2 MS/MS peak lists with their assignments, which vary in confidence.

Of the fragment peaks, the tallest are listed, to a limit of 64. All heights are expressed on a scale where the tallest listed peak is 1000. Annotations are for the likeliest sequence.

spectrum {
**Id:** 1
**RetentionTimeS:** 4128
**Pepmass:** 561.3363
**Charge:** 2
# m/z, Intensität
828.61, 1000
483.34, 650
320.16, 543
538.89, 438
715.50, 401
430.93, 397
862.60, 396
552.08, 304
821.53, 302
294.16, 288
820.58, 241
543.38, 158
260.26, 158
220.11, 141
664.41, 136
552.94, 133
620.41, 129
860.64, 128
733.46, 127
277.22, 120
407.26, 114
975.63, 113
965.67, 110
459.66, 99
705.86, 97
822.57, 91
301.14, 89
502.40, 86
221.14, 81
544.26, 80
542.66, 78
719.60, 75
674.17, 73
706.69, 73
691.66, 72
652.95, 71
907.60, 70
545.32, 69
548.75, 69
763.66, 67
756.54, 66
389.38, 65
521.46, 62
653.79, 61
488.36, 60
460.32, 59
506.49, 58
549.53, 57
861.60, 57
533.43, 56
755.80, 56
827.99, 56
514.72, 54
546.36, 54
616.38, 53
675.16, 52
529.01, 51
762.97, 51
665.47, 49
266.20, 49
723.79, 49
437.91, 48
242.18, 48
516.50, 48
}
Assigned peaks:
260.26: y2
502.40: y4
715.50: y6
828.61: y7
965.67: y8
483.34: y8^2
294.16: b2
407.26: b3
521.46: b4
620.41: b5
733.46: b6
862.60: b7
975.63: b8
277.22: b2-NH3
266.20: a2
552.08: precursor-H2O^2
Proposed peptide: [Carbamidomethyl]-VHINVIEIK (confidence 0.80)

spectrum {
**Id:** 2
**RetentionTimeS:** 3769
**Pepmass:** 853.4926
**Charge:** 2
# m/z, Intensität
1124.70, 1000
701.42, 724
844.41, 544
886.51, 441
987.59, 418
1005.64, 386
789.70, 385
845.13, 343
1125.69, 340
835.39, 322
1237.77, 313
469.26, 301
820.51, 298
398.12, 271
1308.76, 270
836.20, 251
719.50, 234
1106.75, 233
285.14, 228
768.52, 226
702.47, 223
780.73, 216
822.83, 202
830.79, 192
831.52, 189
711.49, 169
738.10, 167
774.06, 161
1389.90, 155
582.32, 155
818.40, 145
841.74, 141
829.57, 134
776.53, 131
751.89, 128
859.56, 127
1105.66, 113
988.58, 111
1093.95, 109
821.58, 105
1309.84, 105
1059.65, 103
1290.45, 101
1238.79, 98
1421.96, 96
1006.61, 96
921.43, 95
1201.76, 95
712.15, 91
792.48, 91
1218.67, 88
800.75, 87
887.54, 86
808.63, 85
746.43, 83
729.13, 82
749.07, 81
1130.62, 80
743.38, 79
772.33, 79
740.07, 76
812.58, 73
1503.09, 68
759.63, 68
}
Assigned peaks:
701.42: y7
829.57: y8
886.51: y9
987.59: y10
1124.70: y11
1237.77: y12
1308.76: y13
1421.96: y14
711.49: y14^2
768.52: y15^2
285.14: b2
398.12: b3
469.26: b4
582.32: b5
719.50: b6
820.51: b7
1005.64: b9
1389.90: b13
1503.09: b14
812.58: y8-NH3
759.63: y15-H2O^2
859.56: b8-H2O
792.48: a7
844.41: precursor-H2O^2
821.58: b7 isotope
887.54: y9 isotope
1006.61: b9 isotope
1125.69: y11 isotope
1238.79: y12 isotope
1309.84: y13 isotope
Proposed peptide: [Carbamidomethyl]-INIAIHTGKPGMVIGK (confidence 0.85)
Molecular formula: C76H132N22O20S | Matched intensity: 60%

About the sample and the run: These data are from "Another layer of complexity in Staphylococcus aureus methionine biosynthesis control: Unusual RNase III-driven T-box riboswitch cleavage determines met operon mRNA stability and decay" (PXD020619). Source species: Staphylococcus aureus subsp. aureus str. Newman. Conditions of this sample: strain: Newman; material: cells; medium: chemically defined medium without methionine; treatment: methionine addition after methionine deprivation; dose: 10 mM methionine; time: 240 min after methionine addition; method: Orbitrap Elite, label-free. The protein sample was treated with trypsin for digestion. Fragmentation | CID. MS2 resolution: low (0.5 m/z tolerance).